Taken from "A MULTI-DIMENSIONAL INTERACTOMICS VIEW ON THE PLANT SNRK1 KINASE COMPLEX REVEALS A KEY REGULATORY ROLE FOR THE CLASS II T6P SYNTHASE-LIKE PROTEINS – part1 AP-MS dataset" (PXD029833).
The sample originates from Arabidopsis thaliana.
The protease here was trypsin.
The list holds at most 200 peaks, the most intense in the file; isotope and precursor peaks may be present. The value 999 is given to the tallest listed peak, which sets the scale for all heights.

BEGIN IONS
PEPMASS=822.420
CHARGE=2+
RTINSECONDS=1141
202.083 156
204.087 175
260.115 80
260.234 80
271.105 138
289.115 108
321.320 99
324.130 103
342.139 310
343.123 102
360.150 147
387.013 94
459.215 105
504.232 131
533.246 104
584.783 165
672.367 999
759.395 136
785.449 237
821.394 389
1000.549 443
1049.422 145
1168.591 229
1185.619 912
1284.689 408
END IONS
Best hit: SNSAVGQSQLPAQQTK (confidence 0.90)
Modified residues: none | Monoisotopic mass: 1642.8275 Da | Intensity explained: 72% | Backbone bonds with an ion: 7 of 15 | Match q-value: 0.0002 | Residues whose order the peaks leave open: S1-N2, G6-Q7, S8-Q9, P11-K16
Ions assigned:
y6+: 672.367
y7+: 785.449
y9+: 1000.549
y11+: 1185.619
y12+: 1284.689
b2+: 202.083
b3+: 289.115
b4+: 360.150
b5+: 459.215
y11-NH3+: 1168.591
b3-H2O+: 271.105
b4-H2O+: 342.139
b4-NH3+: 343.123